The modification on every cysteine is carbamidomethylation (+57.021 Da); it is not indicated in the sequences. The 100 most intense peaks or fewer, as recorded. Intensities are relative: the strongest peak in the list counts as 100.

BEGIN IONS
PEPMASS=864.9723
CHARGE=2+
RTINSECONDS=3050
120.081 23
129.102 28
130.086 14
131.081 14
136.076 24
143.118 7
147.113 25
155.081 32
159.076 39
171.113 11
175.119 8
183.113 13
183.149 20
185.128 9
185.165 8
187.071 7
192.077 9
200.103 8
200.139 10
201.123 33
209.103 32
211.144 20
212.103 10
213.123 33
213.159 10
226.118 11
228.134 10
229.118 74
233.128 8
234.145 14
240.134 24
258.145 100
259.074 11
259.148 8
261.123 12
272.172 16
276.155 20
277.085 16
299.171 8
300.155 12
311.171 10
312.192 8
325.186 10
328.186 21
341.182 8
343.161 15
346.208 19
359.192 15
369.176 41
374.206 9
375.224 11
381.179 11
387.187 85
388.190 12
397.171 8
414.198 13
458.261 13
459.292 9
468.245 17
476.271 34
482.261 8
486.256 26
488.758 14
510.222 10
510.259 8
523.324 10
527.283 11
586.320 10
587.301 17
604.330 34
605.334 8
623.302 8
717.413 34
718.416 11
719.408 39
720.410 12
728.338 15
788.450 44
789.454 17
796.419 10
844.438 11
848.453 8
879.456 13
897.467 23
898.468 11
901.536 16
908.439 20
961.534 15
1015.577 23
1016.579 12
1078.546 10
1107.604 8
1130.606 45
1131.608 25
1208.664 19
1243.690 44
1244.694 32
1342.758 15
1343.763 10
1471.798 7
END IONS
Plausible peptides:
* SAVEVLDNLAIQTVEK [almost certain]
Modified residues: none | Formula: C75H129N19O27 | Matched intensity: 64% | Cleavages seen: 14 of 15 | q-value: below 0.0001 | Species: Aliivibrio salmonicida
Peak labels:
129.102: y1-H2O+
130.086: y1-NH3+
131.081: a2+
143.118: int(AV-CO)
147.113: y1+
159.076: b2+
171.113: int(AV)
183.113: int(TV-H2O)
185.128: int(LA)
185.165: int(VL-CO)
200.139: int(NL-CO)
201.123: int(TV)
213.159: int(VL)
228.134: int(NL)
229.118: int(VE)
240.134: b3-H2O+
258.145: b3+
259.148: b3+ M+1
276.155: y2+
299.171: int(NLA)
300.155: int(AVE)
328.186: int(VEV)
343.161: int(LDN)
359.192: a4+
369.176: b4-H2O+
375.224: y3+
387.187: b4+
388.190: b4+ M+1
414.198: int(DNLA)
458.261: y4-H2O+
468.245: b5-H2O+
476.271: y4+
486.256: b5+
586.320: y5-H2O+
587.301: y5-NH3+
604.330: y5+
605.334: y5+ M+1
717.413: y6+
718.416: y6+ M+1
788.450: y7+
789.454: y7+ M+1
901.536: y8+
1015.577: y9+
1016.579: y9+ M+1
1107.604: b11-H2O+
1130.606: y10+
1131.608: y10+ M+1
1243.690: y11+
1244.694: y11+ M+1
1342.758: y12+
1343.763: y12+ M+1
1471.798: y13+

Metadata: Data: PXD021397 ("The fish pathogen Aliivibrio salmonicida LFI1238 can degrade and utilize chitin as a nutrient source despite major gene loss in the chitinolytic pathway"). Sampled organism(s): Aliivibrio salmonicida LFI1238. Experimental condition: strain: LFI1238; medium: minimal medium with 1% beta-chitin as sole carbon source; time: mid-exponential phase. The digestion used trypsin. MS instrument: Q Exactive | fragmentation: HCD.